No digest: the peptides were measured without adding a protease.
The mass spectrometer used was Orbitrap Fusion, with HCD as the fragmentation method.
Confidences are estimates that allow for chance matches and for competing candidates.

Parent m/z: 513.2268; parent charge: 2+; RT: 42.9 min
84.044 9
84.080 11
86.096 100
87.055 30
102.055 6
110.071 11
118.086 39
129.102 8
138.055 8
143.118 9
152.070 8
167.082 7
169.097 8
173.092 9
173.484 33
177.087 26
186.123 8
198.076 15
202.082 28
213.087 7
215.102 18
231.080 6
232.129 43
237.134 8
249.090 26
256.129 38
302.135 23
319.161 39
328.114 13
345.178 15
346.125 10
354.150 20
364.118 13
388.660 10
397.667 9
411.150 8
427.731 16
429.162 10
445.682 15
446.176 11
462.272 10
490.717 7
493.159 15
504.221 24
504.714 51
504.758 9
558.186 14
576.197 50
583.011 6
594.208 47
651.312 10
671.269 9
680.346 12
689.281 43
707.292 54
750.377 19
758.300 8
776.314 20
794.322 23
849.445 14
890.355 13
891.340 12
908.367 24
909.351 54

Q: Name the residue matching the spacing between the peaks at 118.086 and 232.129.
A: Gap: 114.043 | Match: asparagine (N) | Residue mass: 114.043

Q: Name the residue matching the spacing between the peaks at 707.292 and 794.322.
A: With a residue mass of 87.032, serine (S) matches the gap of 87.030.

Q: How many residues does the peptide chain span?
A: Residues: 9.

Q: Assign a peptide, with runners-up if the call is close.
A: {"M(ox)TDETISNV": "99%"}

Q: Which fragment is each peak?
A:
118.086  y1
232.129  y2
319.161  y3
249.090  b2
364.118  b3
493.159  b4
594.208  b5
707.292  b6
794.322  b7
908.367  b8
215.102  y2-NH3
302.135  y3-NH3
231.080  b2-H2O
429.162  b4-CH4SO
576.197  b5-H2O
689.281  b6-H2O
776.314  b7-H2O
890.355  b8-H2O
891.340  b8-NH3
504.221  prec-H2O(2+)
504.714  prec-NH3(2+)
202.082  int(SN)
328.114  int(TDE-H2O)
346.125  int(TDE)
84.044  immonium E-H2O
86.096  immonium L/I
87.055  immonium N
102.055  immonium E

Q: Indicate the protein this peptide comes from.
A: Small COPII coat GTPase SAR1A (SAR1A, Q9NR31), residues 119 to 127.